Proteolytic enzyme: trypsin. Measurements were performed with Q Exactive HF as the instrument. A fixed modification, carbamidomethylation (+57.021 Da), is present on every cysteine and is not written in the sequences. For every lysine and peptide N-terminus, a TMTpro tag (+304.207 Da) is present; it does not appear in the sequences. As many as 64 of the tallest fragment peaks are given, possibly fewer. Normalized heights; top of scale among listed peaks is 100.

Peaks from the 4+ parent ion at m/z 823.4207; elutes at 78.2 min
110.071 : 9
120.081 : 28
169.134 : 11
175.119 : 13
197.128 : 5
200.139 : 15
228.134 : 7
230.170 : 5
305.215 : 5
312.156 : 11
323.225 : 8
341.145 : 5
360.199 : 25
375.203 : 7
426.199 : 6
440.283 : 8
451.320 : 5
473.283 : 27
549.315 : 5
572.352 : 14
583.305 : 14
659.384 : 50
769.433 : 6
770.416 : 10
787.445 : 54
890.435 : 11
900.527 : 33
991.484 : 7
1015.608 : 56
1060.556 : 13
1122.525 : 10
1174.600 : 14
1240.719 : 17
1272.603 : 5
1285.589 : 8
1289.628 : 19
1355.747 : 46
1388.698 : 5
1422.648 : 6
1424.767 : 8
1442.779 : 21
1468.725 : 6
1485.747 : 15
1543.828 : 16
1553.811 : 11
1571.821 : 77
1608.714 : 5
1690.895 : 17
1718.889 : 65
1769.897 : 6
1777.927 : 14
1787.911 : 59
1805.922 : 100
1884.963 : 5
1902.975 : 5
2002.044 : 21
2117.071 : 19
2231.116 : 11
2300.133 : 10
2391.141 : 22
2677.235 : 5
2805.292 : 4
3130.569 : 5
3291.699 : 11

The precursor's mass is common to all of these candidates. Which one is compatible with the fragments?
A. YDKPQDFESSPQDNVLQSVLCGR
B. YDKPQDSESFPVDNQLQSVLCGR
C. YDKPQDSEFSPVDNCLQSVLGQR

YDKPQDSEFSPVDNCLQSVLGQR (C). b and y ions with a match: 10 for A, 17 for B and 25 for C.

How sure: 99%
Identified fragments:
1805.922 b10+
1571.821 b8+
1718.889 b9+
1787.911 b10-H2O+
1015.608 b3+
787.445 y7+
659.384 y6+
1355.747 b6+
900.527 y8+
120.081 F immonium
473.283 y4+
360.199 y3+
2391.141 b15+
1442.779 b7+
2002.044 b12+
1289.628 y11+
2117.071 b13+
1240.719 b5+
1690.895 a9+
1543.828 a8+
1485.747 y13+
1777.927 a10+
583.305 b2+
572.352 y5+
1174.600 y10+
175.119 y1+
1060.556 y9+
169.134 PV-CO internal
2231.116 b14+
312.156 PVD internal
1553.811 b8-H2O+
770.416 y7-NH3+
440.283 a1+
1424.767 b7-H2O+
1468.725 y13-NH3+
769.433 y7-H2O+
426.199 PVDN internal
1272.603 y11-NH3+
1884.963 b11-H2O+
1902.975 b11+
1388.698 y12+
305.215 cleaved tag
197.128 PV internal
341.145 PQD internal